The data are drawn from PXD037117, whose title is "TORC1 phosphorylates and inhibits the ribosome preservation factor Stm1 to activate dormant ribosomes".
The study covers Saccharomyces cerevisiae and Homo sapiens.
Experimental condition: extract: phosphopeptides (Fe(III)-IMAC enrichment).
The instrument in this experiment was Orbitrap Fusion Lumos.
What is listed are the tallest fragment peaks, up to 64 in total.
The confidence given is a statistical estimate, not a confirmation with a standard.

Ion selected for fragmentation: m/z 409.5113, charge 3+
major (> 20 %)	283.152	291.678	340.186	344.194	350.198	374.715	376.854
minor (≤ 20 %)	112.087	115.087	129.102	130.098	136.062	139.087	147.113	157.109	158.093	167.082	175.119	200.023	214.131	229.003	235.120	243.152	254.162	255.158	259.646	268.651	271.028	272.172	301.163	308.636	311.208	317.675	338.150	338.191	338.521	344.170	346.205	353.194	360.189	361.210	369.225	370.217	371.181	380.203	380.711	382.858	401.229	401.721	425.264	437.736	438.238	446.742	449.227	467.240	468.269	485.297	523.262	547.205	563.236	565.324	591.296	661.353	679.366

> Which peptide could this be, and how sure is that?
RGS[Phospho]PS[Phospho]PPRGR - 99%

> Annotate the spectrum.
m/z 283.152: b(3)-H3PO4
m/z 376.854: precursor-H3PO4+++
m/z 291.678: y(5)++
m/z 374.715: y(7)-H3PO4++
m/z 175.119: y(1)
m/z 468.269: y(4)-NH3
m/z 112.087: immonium R-NH3
m/z 214.131: b(2)
m/z 157.109: y(1)-H2O
m/z 485.297: y(4)
m/z 547.205: b(5)-H3PO4
m/z 243.152: y(4)++
m/z 158.093: y(1)-NH3
m/z 380.203: b(4)-H3PO4
m/z 565.324: y(5)-NH3